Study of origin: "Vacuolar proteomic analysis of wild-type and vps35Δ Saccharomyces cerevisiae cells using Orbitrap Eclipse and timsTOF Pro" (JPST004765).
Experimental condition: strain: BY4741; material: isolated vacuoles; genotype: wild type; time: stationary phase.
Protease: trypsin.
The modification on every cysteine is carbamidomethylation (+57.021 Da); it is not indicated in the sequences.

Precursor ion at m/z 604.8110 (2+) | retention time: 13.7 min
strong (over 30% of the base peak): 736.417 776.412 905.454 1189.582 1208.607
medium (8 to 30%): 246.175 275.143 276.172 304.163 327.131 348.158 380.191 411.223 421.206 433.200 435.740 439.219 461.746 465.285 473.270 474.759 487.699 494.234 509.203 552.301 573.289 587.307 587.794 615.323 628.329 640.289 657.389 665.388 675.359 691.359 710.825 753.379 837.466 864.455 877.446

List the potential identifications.
ENQTALLEYK (0.99)

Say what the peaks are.
439.219: y3
552.301: y4
665.388: y5
736.417: y6
837.466: y7
421.206: y3-H2O
474.759: y8-NH3++
640.289: b6-NH3
753.379: b7-NH3
1208.607: parent

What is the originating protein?
Intracellular protein transport protein USO1 (USO1, P25386), residues 822 to 831.